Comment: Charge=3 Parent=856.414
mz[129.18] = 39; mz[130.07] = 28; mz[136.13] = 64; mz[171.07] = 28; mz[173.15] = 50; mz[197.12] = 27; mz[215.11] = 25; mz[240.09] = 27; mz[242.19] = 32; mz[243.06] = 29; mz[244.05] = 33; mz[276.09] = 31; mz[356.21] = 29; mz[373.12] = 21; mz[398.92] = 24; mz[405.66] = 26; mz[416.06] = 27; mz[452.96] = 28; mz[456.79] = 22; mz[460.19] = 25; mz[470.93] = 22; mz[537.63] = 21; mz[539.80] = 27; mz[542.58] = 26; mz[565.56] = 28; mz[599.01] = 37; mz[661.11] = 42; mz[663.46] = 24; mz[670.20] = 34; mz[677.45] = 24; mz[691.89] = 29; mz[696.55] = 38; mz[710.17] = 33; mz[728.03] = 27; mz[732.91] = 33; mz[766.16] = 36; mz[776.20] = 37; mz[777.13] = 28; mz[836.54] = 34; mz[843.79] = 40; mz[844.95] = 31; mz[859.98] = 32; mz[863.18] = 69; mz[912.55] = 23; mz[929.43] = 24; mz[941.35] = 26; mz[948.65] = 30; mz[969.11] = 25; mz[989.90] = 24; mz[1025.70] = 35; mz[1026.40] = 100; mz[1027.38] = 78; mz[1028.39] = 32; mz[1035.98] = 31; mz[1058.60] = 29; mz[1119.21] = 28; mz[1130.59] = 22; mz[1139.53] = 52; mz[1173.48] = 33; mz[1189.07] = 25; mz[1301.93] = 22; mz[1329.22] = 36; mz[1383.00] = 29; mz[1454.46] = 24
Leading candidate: LEGDAALNQLFQQIYSDGNDEVK, probability 90%
Mods: none
Molecular formula: C111H171N29O41
Intensity explained: 30%
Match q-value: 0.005
Observed mass: 2566.220 Da
Stretches of unproven order: L1-L7, N8-Q9, L10-Q13, G18-K23
Peak annotations: 661.11 y6, 776.20 y7, 863.18 y8, 1026.40 y9, 1139.53 y10, 670.20 b7, 912.55 b9, 456.79 b9^2+, 766.16 b8-18, 843.79 b15-18^2+, 215.11 a2, 136.13 Imm-Y, 1027.38 y9 13C

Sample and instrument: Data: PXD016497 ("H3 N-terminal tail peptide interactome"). Organism(s): Xenopus laevis. Conditions of this sample: material: egg extract; extract: biotinylated H3.3 N-terminal tail peptide pull-down, streptavidin beads. Proteolysis: trypsin. The fragmentation method was HCD, and the measurements were made on Orbitrap Fusion. Expect fragment mass errors of up to 0.5 m/z.